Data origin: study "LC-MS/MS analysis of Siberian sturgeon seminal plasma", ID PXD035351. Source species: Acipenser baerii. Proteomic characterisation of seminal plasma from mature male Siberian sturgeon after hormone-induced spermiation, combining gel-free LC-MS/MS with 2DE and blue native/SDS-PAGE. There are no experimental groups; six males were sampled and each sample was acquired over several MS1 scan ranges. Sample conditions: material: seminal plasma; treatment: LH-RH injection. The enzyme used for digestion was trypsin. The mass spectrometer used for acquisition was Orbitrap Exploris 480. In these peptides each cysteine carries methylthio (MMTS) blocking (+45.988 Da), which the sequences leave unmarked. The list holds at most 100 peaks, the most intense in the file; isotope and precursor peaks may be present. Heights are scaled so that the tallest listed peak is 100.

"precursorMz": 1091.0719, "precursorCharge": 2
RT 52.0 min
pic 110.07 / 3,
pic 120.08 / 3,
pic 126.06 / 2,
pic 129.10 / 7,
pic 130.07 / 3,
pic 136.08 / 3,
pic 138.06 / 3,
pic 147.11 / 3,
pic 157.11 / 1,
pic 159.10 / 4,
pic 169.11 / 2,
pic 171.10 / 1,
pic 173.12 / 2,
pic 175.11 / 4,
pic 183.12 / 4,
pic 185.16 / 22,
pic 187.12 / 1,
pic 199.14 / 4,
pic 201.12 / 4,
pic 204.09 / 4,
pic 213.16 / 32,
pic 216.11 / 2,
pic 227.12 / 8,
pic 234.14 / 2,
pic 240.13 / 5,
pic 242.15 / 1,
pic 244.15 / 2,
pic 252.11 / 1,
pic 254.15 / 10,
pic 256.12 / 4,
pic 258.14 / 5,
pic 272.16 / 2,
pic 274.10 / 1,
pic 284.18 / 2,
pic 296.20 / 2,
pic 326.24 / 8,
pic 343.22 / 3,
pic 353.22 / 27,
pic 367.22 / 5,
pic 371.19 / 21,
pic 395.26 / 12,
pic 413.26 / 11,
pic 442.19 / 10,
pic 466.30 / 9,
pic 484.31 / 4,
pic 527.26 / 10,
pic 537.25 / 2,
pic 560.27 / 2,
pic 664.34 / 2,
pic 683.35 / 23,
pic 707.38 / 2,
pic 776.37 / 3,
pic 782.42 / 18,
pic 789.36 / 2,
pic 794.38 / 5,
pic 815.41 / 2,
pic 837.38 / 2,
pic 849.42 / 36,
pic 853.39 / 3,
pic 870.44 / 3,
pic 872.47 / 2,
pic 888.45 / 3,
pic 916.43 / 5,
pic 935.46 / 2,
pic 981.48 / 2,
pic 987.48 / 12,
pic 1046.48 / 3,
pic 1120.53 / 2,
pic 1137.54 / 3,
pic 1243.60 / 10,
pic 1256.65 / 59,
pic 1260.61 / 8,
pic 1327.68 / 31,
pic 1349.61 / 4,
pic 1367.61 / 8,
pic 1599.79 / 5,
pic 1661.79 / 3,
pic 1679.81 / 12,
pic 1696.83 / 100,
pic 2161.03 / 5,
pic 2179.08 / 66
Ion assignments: 110.07 is Imm-H | 120.08 is Imm-F | 147.11 is y1 | 213.16 is b2 | 254.15 is internal-ISA-H2O | 258.14 is y2-H2O | 272.16 is internal-ISA | 326.24 is b3 | 395.26 is b4-H2O | 442.19 is internal-PSADA | 466.30 is b5-H2O | 484.31 is b5 | 527.26 is y4 | 664.34 is y12²⁺ | 683.35 is y6 | 782.42 is y7 | 849.42 is y16²⁺ | 1256.65 is y11 | 1327.68 is y12 | 1679.81 is y16-H2O
Sequence: VIISAPSADAPMFVVGVNHEK
Confidence: 90%
Molecular formula: C98H157N25O29S; Monoisotopic mass: 2180.1300 Da; Precursor mass error: -0.3 ppm; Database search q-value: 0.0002; Order not fixed by the main ion series: V1-I2, S4-A5, P6-D9, P11-V14, G16-V17, N18-E20